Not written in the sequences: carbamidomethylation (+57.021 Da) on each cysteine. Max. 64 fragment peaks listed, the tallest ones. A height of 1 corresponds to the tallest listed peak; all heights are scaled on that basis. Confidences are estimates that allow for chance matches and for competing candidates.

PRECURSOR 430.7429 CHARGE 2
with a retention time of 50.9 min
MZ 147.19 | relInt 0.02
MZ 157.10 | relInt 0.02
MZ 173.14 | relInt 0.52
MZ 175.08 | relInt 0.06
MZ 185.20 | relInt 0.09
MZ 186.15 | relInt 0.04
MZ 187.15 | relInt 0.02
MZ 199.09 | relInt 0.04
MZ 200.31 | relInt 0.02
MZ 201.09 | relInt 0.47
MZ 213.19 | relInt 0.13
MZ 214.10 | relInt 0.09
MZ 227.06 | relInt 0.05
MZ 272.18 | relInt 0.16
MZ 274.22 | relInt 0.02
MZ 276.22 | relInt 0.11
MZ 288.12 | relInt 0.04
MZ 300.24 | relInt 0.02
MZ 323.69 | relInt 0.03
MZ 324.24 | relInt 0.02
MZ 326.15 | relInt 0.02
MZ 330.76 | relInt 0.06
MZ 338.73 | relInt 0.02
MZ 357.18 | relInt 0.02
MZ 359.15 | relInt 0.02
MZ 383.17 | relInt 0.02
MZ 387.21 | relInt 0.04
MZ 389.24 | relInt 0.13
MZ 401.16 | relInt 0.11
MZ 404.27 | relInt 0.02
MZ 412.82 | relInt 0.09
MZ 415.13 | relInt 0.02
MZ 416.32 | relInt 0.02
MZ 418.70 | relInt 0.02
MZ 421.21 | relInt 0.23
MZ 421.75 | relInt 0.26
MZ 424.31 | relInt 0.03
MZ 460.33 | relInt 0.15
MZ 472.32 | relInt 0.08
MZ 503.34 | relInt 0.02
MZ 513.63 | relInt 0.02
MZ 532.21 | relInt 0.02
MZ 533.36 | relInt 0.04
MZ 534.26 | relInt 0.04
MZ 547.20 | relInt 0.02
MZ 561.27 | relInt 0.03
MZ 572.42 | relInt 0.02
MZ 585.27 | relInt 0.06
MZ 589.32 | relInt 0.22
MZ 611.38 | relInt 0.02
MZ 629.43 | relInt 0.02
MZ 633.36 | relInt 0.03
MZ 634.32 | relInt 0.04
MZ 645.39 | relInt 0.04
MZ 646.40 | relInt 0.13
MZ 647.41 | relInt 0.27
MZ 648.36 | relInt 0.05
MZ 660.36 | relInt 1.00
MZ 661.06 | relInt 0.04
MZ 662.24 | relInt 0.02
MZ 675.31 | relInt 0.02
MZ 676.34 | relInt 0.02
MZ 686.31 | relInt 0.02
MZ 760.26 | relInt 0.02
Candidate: SLAEALTR
Match confidence: almost certain, 99%
Runners-up: n/a
Mods: none
Calculated monoisotopic mass: 859.4763 Da
Mass error: -5.9 ppm
Matched intensity: 63%
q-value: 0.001
Protein's organism: Prymnesium parvum
Measured neutral mass: 859.471 Da
Peaks accounted for: 173.14 = a2 | 175.08 = y1 | 201.09 = b2 | 272.18 = b3 | 276.22 = y2 | 330.76 = y6^2 | 383.17 = b4-H2O | 387.21 = y7^2 | 389.24 = y3 | 401.16 = b4 | 421.75 = p-H2O^2 | 460.33 = y4 | 472.32 = b5 | 585.27 = b6 | 589.32 = y5 | 660.36 = y6

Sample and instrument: Sample origin: Prymnesium parvum. Sample details: strain: 12B1; material: lyophilized cell pellet; extract: tryptic peptides (urea/SDS lysate). Digest: trypsin. Acquisition: CID on Orbitrap Fusion. Fragments were measured at unit resolution, so match them within 0.5 m/z.